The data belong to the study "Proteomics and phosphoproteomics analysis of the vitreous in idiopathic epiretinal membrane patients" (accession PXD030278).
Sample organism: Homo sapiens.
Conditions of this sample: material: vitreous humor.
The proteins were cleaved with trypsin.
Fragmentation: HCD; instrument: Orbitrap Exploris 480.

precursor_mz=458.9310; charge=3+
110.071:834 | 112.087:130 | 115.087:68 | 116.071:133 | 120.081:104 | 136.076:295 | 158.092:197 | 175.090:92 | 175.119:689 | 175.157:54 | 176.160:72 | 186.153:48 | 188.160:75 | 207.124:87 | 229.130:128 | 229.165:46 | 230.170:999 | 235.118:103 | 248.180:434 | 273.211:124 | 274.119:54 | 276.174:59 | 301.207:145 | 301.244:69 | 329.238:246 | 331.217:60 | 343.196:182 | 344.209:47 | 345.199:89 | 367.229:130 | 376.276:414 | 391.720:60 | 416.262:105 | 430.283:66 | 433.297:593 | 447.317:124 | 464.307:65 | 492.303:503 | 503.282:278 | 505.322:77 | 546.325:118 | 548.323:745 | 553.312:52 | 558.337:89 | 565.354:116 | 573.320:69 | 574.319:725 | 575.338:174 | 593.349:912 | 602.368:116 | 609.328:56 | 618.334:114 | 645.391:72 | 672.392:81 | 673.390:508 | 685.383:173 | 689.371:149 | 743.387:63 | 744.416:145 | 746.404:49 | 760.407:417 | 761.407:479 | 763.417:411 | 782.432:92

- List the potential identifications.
  (tmt)-VYTPHDGK(tmt), probability 99%

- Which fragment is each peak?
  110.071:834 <imm. H> | 112.087:130 <unassigned> | 115.087:68 <unassigned> | 116.071:133 <unassigned> | 120.081:104 <unassigned> | 136.076:295 <imm. Y> | 158.092:197 <unassigned> | 175.090:92 <unassigned> | 175.119:689 <unassigned> | 175.157:54 <unassigned> | 176.160:72 <unassigned> | 186.153:48 <unassigned> | 188.160:75 <unassigned> | 207.124:87 <internal PH-CO> | 229.130:128 <unassigned> | 229.165:46 <unassigned> | 230.170:999 <whole tag> | 235.118:103 <internal PH> | 248.180:434 <unassigned> | 273.211:124 <unassigned> | 274.119:54 <unassigned> | 276.174:59 <unassigned> | 301.207:145 <unassigned> | 301.244:69 <a1> | 329.238:246 <b1> | 331.217:60 <unassigned> | 343.196:182 <y4++> | 344.209:47 <unassigned> | 345.199:89 <unassigned> | 367.229:130 <unassigned> | 376.276:414 <y1> | 391.720:60 <y5++> | 416.262:105 <unassigned> | 430.283:66 <unassigned> | 433.297:593 <y2> | 447.317:124 <unassigned> | 464.307:65 <a2> | 492.303:503 <b2> | 503.282:278 <unassigned> | 505.322:77 <unassigned> | 546.325:118 <unassigned> | 548.323:745 <y3> | 553.312:52 <unassigned> | 558.337:89 <unassigned> | 565.354:116 <a3> | 573.320:69 <unassigned> | 574.319:725 <unassigned> | 575.338:174 <b3-H2O> | 593.349:912 <b3> | 602.368:116 <unassigned> | 609.328:56 <unassigned> | 618.334:114 <unassigned> | 645.391:72 <unassigned> | 672.392:81 <b4-H2O> | 673.390:508 <unassigned> | 685.383:173 <y4> | 689.371:149 <unassigned> | 743.387:63 <unassigned> | 744.416:145 <unassigned> | 746.404:49 <unassigned> | 760.407:417 <unassigned> | 761.407:479 <unassigned> | 763.417:411 <unassigned> | 782.432:92 <y5>

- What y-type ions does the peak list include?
  y1, y2, y3, y4 and y5.

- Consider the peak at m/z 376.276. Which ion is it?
  The peak at m/z 376.276 belongs to y1, i.e. the last residue (K), charge 1+.